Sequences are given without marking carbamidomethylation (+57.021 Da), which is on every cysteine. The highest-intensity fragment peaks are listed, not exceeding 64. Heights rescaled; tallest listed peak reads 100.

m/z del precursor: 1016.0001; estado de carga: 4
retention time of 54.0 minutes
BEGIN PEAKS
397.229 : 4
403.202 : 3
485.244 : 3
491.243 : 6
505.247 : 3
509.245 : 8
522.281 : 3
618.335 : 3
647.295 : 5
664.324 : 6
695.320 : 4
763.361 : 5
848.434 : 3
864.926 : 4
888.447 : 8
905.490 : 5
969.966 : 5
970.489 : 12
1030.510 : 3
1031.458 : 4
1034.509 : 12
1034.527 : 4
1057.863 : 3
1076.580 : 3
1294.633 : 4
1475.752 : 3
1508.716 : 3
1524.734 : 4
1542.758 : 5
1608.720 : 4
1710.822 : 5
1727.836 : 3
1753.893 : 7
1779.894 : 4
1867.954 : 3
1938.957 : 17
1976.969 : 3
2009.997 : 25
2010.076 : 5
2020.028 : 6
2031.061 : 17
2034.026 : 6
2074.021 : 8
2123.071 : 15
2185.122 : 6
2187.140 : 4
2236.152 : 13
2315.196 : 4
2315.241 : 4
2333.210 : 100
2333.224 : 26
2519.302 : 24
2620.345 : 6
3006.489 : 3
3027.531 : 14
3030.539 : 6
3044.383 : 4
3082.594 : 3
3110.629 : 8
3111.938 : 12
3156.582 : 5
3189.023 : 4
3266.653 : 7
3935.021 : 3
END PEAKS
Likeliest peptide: SALMFNLQEPYFTWPLIAADGGYAFKYENGKYDIK
Match confidence: probable, 90%
Modified residues: none
Formula: C193H274N42O53S
Calculated mass: 4059.9757 Da
Precursor mass error: -1.1 ppm
Intensity explained: 61%
Source protein: Maltose/maltodextrin-binding periplasmic protein (malE, P0AEX9)
Protein positions: 171-205
Explained peaks: 2333.21 [y21], 2010.00 [y18], 2519.30 [y22], 1938.96 [b16], 2123.07 [b18], 3027.53 [y26], 2236.15 [y20], 1034.51 [b9], 888.45 [b8-NH3], 509.25 [PYFT internal], 1753.89 [b31-NH3²⁺], 3266.65 [y28-H2O], 2620.35 [y23], 2034.03 [b17-H2O], 664.32 [b6], 1542.76 [b13], 3156.58 [y27], 1710.82 [b14-H2O], 647.30 [b6-NH3], 969.97 [y17²⁺], 2315.20 [y21-H2O], 1524.73 [b13-H2O], 397.23 [WPL internal], 1294.63 [b11], 403.20 [b4], 1475.75 [y12], 485.24 [NLQE internal], 848.43 [y14²⁺]

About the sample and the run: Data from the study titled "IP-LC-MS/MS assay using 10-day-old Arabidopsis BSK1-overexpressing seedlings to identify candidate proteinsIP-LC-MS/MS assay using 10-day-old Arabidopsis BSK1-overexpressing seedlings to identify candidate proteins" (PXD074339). Species sampled: Arabidopsis thaliana. Sample details: material: seedlings; time: 10 days; extract: anti-GFP immunoprecipitation. Digest: trypsin. Instrument: timsTOF Pro (fragmentation by CID).